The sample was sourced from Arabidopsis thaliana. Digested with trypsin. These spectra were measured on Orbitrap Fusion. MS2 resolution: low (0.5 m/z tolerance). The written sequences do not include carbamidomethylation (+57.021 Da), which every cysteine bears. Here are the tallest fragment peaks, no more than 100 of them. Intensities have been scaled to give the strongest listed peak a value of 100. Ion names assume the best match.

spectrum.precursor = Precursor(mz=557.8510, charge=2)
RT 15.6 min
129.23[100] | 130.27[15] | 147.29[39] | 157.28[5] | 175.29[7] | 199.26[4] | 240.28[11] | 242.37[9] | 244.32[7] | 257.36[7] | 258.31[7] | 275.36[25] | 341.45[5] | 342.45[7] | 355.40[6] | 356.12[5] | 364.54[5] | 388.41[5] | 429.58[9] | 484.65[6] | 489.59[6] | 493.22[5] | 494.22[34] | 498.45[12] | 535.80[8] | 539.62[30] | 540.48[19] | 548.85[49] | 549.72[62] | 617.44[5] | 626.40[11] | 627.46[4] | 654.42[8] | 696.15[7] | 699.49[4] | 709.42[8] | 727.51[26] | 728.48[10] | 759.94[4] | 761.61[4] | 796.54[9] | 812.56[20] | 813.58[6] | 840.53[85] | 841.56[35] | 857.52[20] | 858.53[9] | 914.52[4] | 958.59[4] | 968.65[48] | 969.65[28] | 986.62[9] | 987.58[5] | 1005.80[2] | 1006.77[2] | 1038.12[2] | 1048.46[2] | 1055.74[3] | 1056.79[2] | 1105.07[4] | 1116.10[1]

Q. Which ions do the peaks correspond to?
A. 147.29 is y1 +K, 275.36 is y2 +K, 388.41 is y3 +L, 617.44 is y5 +QT, 958.59 is y8 +VIE, 498.45 is b4, 626.40 is b5 +Q, 727.51 is b6 +T, 840.53 is b7 +L, 968.65 is b8 +K, 257.36 is y2-H2O, 709.42 is b6-H2O, 129.23 is a1, 341.45 is a3, 699.49 is a6, 812.56 is a7, 548.85 is prec-H2O++, 627.46 is b5 M+1, 841.56 is b7 M+1, 969.65 is b8 M+1

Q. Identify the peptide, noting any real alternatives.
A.
#1 RVIEQTLKK (prob. 99%)